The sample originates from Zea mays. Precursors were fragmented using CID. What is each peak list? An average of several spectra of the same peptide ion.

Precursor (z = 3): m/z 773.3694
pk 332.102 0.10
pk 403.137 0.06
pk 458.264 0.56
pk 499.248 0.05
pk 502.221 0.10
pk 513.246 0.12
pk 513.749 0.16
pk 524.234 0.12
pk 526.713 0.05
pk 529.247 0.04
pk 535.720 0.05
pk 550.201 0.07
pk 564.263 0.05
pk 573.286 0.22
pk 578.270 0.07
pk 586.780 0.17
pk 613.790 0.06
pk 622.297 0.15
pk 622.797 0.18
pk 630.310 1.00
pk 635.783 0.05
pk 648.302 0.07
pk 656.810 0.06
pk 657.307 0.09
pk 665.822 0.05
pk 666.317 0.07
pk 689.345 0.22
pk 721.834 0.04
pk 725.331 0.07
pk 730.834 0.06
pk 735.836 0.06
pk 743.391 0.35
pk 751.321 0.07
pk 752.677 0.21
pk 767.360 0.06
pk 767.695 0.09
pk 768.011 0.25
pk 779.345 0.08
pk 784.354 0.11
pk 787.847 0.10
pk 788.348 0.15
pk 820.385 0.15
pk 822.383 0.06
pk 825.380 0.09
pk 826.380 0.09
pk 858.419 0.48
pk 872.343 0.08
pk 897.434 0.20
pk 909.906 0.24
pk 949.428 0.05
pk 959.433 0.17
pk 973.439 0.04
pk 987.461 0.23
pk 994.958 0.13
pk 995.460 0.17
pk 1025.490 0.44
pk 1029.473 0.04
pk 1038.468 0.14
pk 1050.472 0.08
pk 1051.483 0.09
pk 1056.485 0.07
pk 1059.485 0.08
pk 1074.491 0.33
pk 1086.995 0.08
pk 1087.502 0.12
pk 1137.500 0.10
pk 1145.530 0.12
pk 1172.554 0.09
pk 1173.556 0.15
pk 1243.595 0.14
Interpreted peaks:
332.102,internal-SED
403.137,internal-ASED
458.264,y4
513.749,b9++
524.234,b5
529.247,y10-NH3++
564.263,y11-H2O++
573.286,y5
578.270,b10-H2O++
613.790,b11-H2O++
622.797,b11++
630.310,y6
657.307,b12-H2O++
666.317,b12++
721.834,b13-H2O++
730.834,b13++
743.391,y7
767.360,parent-H2O+++
767.695,parent-NH3+++
779.345,b14-H2O++
784.354,b7
788.348,b14++
858.419,y8
897.434,b8
987.461,y9
994.958,y18++
995.460,y18++ iso1
1050.472,y19-H2O++
1056.485,y10-H2O
1059.485,y19++
1074.491,y10
1145.530,y11
1173.556,b10
Ranked matches: {"TVEGHPYLQ(+0.98)FASEDIGDPSVR": "99%"}
Modified residues: deamidation on Q9
Molecular formula: C102H152N26O36
Calculated mass: 2317.0863 Da
Matched intensity: 58%
Residues the ladder does not order: T1-V2, G4-H5, P6-Y7, P18-R21